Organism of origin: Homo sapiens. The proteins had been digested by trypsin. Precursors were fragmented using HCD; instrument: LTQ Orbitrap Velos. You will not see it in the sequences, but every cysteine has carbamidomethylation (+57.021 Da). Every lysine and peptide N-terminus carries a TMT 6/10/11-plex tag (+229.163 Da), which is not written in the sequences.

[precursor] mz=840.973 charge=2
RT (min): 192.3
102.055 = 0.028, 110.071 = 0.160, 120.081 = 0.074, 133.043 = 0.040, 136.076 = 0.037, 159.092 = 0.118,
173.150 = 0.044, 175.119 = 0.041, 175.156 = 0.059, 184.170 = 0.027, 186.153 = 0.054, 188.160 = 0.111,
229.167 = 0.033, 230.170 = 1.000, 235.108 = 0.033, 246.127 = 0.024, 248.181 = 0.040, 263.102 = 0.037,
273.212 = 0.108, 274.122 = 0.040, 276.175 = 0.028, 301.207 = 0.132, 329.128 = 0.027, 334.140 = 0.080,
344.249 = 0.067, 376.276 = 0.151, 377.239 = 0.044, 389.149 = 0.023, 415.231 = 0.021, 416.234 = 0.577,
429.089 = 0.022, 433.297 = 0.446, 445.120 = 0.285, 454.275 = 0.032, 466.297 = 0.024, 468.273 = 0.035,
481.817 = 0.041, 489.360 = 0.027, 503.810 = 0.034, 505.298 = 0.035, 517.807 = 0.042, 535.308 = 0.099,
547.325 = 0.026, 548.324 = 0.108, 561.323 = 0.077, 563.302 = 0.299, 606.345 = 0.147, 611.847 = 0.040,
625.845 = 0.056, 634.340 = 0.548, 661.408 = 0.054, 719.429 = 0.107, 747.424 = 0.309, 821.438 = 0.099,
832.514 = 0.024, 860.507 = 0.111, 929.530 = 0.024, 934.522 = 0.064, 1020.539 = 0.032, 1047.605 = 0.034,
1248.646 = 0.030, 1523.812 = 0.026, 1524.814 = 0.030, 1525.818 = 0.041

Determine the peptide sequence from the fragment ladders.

The precursor's neutral mass is 1679.931 Da, given m/z 840.973 and charge 2+.

y series, reading in from the C-terminus, initial value water plus a proton (19.018):
y1 376.276: +357.258 = K(+229.16)
y2 433.297: +57.021 = G
y3 548.324: +115.027 = D
y4 661.408: +113.084 = L/I
y5 821.438: +160.030 = C(+57.02)
y6 934.522: +113.084 = L/I
y7 1047.605: +113.083 = L/I
From: last y ion; to: whole peptide (MH+); difference: 633.33 = residues not identified by this step

Beginning at a proton (1.007), read the b ions from the N-terminus:
b1 301.207: +300.200 = A with the terminal +229.16
b2 416.234: +115.027 = D
b3 563.302: +147.068 = F
b4 634.340: +71.038 = A
b5 747.424: +113.084 = L/I
b6 860.507: +113.083 = L/I
b7 1020.539: +160.032 = C(+57.02)
b9 1248.646: +228.107 = maybe D + L/I, or E + V, or M + P; order not shown
Last b -> MH+ - H2O (whole peptide): 414.28 = maybe G + K(+229.16); order not shown

The peptide matched here is ADFALLCLDGK; its mass is calculated as 1679.932 Da. The masses do not tell L from I, so that choice is not read from the ladders.

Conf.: 99%
Fragment matches:
120.081	imm F
133.043	imm C(cam)
230.170	intact tag
235.108	internal-DF-CO
246.127	internal-LC-CO
263.102	internal-DF
273.212	a1
274.122	internal-LC
301.207	b1
334.140	internal-DFA
376.276	y1
389.149	internal-CLD
416.234	b2
433.297	y2
535.308	a3
548.324	y3
563.302	b3
606.345	a4
634.340	b4
661.408	y4
719.429	a5
747.424	b5
821.438	y5
832.514	a6
860.507	b6
934.522	y6
1020.539	b7
1047.605	y7
1248.646	b9